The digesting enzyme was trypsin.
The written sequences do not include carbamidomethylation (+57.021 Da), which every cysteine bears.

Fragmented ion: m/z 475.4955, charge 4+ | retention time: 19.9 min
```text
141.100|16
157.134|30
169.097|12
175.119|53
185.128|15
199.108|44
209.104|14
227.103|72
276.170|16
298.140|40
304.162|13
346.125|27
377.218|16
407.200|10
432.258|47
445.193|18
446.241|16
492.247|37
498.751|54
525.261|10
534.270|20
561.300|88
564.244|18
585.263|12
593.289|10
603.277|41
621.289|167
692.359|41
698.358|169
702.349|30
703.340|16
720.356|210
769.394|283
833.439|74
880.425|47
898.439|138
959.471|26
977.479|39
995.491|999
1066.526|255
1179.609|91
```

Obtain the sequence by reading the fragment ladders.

The precursor m/z of 475.4955 at charge 4+ translates to a neutral mass of 1897.953 Da.

y series read C-terminus first; origin at water plus a proton (19.018):
y1 175.119: +156.101 = R
y2 304.162: +129.043 = E
y3 432.258: +128.096 = K
y4 561.300: +129.042 = E
y5 698.358: +137.058 = H
y6 769.394: +71.036 = A
y7 898.439: +129.045 = E
y8 995.491: +97.052 = P
y9 1066.526: +71.035 = A
y10 1179.609: +113.083 = L/I
MH+ - last y ion: 719.35 = a gap that this step does not resolve

In the b series, reading runs from the N-terminus and begins at a proton (1.007):
b2 276.170: +275.163 = a mass that would fit F + K
b3 377.218: +101.048 = T
b4 492.247: +115.029 = D
b5 621.289: +129.042 = E
b6 720.356: +99.067 = V
b7 833.439: +113.083 = L/I

From these steps alone: (275.163 Da)TDEVLAPEAHEKER. L = Leu or Ile.

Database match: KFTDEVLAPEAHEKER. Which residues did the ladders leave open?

275.163: KF, 275.163 by calculation
Calculated mass 1897.953 Da; observed 1897.953 Da.

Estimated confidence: 0.99
Fragment assignments:
| m/z | ion |
|---|---|
| 995.491 | y8 |
| 769.394 | y6 |
| 1066.526 | y9 |
| 720.356 | b6 |
| 698.358 | y5 |
| 621.289 | b5 |
| 898.439 | y7 |
| 1179.609 | y10 |
| 561.300 | y4 |
| 833.439 | b7 |
| 227.103 | PE internal |
| 175.119 | y1 |
| 880.425 | y7-H2O |
| 432.258 | y3 |
| 199.108 | PE-CO internal |
| 603.277 | b5-H2O |
| 692.359 | a6 |
| 298.140 | APE internal |
| 977.479 | y8-H2O |
| 492.247 | b4 |
| 157.134 | LA-CO internal |
| 702.349 | b6-H2O |
| 346.125 | TDE internal |
| 564.244 | PEAHE internal |
| 445.193 | TDEV internal |
| 276.170 | b2 |
| 377.218 | b3 |
| 185.128 | LA internal |
| 209.104 | AH internal |
| 304.162 | y2 |
| 169.097 | AP internal |
| 593.289 | a5 |